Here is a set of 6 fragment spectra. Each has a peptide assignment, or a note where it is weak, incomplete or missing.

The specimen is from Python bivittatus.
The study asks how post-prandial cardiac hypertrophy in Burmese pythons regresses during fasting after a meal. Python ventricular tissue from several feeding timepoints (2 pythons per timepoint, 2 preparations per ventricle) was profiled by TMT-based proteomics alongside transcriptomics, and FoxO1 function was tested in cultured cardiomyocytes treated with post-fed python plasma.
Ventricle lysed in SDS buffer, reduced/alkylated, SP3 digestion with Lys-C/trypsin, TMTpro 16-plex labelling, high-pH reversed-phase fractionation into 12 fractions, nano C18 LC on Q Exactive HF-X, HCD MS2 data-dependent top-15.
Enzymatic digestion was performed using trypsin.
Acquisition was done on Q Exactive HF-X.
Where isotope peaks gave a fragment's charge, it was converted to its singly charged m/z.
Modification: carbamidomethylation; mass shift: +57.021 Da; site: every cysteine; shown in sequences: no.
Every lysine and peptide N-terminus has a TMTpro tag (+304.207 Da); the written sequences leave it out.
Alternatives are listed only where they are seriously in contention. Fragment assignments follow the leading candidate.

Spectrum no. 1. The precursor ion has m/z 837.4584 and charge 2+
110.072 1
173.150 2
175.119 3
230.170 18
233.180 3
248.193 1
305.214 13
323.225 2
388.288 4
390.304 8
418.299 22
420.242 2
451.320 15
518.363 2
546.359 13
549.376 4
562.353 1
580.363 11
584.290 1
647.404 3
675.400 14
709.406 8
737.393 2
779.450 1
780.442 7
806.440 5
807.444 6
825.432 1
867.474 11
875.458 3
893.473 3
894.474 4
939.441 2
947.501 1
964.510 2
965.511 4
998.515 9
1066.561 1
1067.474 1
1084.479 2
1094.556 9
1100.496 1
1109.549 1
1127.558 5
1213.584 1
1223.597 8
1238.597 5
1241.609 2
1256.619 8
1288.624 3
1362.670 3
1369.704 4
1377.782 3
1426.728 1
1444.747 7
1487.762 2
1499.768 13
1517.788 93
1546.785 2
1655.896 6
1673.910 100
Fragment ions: y1 +K (451.32); y2 +E (580.36); y3 +E (709.41); y4 +A (780.44); y5 +S (867.47); y6 +M (998.52); y7 +E (1127.56); b1 +L (418.30); b2 +Q (546.36); b3 +E (675.40); b4 +M (806.44); b5 +S (893.47); b6 +A (964.51); y2-H2O (562.35); y7-H2O (1109.55); y8-NH3 (1238.60); b5-H2O (875.46); a1 (390.30); a2 (518.36); a3 (647.40); cleaved tag (305.21); b4 isotope (807.44); b5 isotope (894.47); b6 isotope (965.51)
Proposed sequence: LQEMSAEEK via the M+1 peak, 0.99

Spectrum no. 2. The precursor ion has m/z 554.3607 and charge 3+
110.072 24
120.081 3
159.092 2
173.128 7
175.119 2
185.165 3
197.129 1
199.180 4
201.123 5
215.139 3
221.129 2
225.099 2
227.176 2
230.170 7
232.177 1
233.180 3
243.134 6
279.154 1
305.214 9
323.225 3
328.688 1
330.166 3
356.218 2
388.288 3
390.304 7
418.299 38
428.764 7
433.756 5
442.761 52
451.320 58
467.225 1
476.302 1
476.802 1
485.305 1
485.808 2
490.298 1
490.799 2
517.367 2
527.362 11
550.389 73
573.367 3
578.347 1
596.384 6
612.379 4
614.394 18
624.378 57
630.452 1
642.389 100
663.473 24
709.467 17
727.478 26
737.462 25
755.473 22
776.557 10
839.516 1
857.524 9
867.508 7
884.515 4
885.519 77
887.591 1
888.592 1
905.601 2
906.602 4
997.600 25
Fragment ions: y1 +K (451.32); y2 +V (550.39); y3 +I (663.47); y4 +L (776.56); y5 +E (905.60); b1 +I (418.30); b3 +HS (642.39); b4 +I (755.47); b5 +E (884.52); b5^2 (442.76); b6 +L (997.60); y5-H2O (887.59); b3-H2O (624.38); b4-H2O (737.46); b5-H2O^2 (433.76); b6-H2O^2 (490.30); a1 (390.30); a2 (527.36); a3 (614.39); a4 (727.48); internal SI-CO (173.13); internal LI-CO (199.18); internal SI (201.12); internal IE-CO (215.14); internal HS (225.10); internal LI (227.18); internal IE (243.13); internal SIE (330.17); internal IEL (356.22); internal HSIE (467.23); imm(H) (110.07); cleaved tag (305.21); b6-H2O^2 isotope (490.80); b5 isotope (885.52); y5-H2O isotope (888.59); y5 isotope (906.60)
Proposed sequence: IHSIELIVK via the M+1 peak, 0.99

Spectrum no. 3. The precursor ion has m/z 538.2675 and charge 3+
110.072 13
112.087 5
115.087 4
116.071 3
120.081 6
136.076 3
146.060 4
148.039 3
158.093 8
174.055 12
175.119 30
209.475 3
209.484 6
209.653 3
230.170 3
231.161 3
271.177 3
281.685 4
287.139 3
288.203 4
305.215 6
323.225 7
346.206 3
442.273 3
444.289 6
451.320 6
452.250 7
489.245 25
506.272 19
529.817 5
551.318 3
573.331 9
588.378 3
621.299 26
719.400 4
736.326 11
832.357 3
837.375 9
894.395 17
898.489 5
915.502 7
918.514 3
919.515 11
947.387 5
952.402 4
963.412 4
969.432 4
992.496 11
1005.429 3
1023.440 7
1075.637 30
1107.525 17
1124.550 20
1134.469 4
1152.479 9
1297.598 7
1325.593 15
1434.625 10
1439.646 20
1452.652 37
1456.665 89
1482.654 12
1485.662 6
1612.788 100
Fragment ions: y1 +R (175.12); y2 +I (288.20); y3 +W[Dioxidation] (506.27); y4 +D (621.30); y5 +D (736.33); y6 +T (837.38); y7 +G (894.40); y8 +E (1023.44); y9 +E (1152.48); b1^2 +R (231.16); b3 +EE (719.40); b6 +GTD (992.50); b7 +D (1107.53); b8 +W[Dioxidation] (1325.59); y1-NH3 (158.09); y2-NH3 (271.18); y3-NH3 (489.25); y8-H2O (1005.43); y9-H2O (1134.47); b2-NH3 (573.33); a8 (1297.60); prec (1612.79); imm(R-NH3) (112.09); cleaved tag (305.22)
Proposed sequence: REEGTDDW[Dioxidation]IR, 0.90

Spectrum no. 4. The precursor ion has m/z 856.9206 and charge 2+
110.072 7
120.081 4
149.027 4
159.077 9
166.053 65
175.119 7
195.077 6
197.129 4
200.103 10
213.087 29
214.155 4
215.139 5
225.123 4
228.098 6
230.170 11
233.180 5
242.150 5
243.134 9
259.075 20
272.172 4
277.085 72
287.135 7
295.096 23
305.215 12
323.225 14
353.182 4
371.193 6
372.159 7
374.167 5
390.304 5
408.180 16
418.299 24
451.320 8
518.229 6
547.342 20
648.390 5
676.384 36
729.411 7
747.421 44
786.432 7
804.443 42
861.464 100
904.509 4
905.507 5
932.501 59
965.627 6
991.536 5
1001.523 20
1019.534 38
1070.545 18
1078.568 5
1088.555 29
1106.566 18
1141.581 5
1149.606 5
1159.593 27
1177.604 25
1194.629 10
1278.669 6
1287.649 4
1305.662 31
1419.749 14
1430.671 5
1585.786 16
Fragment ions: y1 +M[Oxidation] (166.05); y2 +E (295.10); y3 +L (408.18); b1 +L (418.30); b2 +E (547.34); b3 +E (676.38); b4 +A (747.42); b5 +G (804.44); b6 +G (861.46); b7 +A (932.50); b8 +S (1019.53); b9 +S (1106.57); b10 +A (1177.60); b11 +Q (1305.66); y2-H2O (277.09); y4-H2O (518.23); b4-H2O (729.41); b5-H2O (786.43); b8-H2O (1001.52); b9-H2O (1088.56); b10-H2O (1159.59); b11-H2O (1287.65); a1 (390.30); a3 (648.39); a7 (904.51); a8 (991.54); a9 (1078.57); a10 (1149.61); internal AS (159.08); internal AQ (200.10); internal QL-CO (214.16); internal LE-CO (215.14); internal LE-H2O (225.12); internal QL (242.15); internal LE (243.13); internal SAQ (287.14); internal QLE-H2O (353.18); internal QLE (371.19); internal SSAQ (374.17); cleaved tag (305.22)
Proposed sequence: LEEAGGASSAQLEM[Oxidation], 0.99

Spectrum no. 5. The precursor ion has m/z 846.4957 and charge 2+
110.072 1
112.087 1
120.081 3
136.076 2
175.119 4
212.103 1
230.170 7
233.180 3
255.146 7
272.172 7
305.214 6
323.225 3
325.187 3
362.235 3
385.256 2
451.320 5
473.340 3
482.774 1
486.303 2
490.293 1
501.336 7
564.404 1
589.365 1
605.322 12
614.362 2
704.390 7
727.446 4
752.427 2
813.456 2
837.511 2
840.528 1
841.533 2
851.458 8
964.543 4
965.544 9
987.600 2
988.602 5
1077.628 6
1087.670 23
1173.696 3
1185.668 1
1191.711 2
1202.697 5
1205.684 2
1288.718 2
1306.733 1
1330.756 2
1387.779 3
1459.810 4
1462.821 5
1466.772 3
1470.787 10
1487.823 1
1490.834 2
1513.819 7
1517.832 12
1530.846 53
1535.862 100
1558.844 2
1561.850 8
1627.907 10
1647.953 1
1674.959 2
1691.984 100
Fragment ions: y1 +R (175.12); y2 +P (272.17); y3 +I (385.26); y4 +T (486.30); y5 +Q (614.36); y6 +I (727.45); y7 +I (840.53); y8 +F (987.60); b1 +G (362.24); b2 +Q (490.29); b3 +D (605.32); b4 +V (704.39); b5 +F (851.46); b6 +I (964.54); b7 +I (1077.63); b8 +Q (1205.68); b9 +T (1306.73); y2-NH3 (255.15); b9-H2O (1288.72); imm(R-NH3) (112.09); imm(F) (120.08); cleaved tag (305.21); y7 isotope (841.53); b6 isotope (965.54); y8 isotope (988.60)
Proposed sequence: GQDVFIIQTIPR via the M+1 peak, 0.99

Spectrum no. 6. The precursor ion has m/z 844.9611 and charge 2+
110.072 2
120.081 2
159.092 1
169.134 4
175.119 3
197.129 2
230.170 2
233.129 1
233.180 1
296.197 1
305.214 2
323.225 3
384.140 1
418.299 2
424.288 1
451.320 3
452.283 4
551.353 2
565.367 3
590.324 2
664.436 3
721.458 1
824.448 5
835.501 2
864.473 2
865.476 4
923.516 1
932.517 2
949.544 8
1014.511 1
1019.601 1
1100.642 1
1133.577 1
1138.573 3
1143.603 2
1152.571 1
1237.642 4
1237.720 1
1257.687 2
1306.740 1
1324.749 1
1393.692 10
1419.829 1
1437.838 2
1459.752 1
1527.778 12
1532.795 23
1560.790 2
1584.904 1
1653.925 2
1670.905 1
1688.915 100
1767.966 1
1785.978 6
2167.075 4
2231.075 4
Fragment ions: y1 +R (175.12); y7 (864.47); b1 +F (452.28); b2 +V (551.35); b5 +SAD (824.45); b6 +V (923.52); b8 +YG (1143.60); a1 (424.29); imm(F) (120.08); imm(W) (159.09); cleaved tag (305.21); y7 isotope (865.48)
Proposed sequence: FVSADVYGIWAR via the M+1 peak, 0.80